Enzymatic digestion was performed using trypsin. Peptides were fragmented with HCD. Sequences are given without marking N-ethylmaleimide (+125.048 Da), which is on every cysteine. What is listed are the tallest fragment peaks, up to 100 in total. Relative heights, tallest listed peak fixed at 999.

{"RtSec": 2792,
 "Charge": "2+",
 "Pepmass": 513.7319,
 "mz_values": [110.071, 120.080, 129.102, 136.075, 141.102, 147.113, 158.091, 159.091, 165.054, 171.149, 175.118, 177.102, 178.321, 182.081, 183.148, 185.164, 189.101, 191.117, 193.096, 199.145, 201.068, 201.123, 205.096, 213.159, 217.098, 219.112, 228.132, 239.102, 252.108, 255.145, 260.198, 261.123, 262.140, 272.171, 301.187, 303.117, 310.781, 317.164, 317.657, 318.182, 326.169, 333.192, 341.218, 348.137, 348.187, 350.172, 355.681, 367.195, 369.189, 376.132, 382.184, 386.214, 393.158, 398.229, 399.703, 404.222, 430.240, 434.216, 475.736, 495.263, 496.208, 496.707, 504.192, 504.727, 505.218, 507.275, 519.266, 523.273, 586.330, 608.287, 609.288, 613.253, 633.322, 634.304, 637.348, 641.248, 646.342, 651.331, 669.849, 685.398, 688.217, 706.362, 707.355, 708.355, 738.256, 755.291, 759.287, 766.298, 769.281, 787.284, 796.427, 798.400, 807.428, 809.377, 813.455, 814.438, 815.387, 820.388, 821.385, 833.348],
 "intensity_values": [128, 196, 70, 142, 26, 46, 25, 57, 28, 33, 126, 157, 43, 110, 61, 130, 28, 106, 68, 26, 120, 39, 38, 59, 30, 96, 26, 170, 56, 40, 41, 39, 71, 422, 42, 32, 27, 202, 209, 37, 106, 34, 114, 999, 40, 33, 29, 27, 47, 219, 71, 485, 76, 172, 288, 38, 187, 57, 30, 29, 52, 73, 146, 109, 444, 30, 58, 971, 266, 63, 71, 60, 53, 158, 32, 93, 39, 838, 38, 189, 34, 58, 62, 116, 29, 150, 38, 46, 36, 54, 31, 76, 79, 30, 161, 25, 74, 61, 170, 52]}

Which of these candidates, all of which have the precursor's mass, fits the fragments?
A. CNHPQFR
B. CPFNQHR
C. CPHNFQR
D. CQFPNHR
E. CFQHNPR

CFQHNPR, labeled E.

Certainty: 0.99
Interpreted peaks: a2 at 348.137, y4 at 523.273, y5 at 651.331, y3 at 386.214, precursor-NH3++ at 505.218, y2 at 272.171, y6++ at 399.703, b2 at 376.132, y5-NH3++ at 317.657, Imm-F at 120.080, y5-NH3 at 634.304, b5 at 755.291, b3 at 504.192, Imm-H at 110.071, y1 at 175.118, a1 at 201.068, precursor-H2O++ at 504.727, y5++ at 326.169, b4 at 641.248, y6 at 798.400, y4++ at 262.140, a4 at 613.253, internal HN at 252.108, y3-NH3 at 369.189, y2-NH3 at 255.145, y1-NH3 at 158.091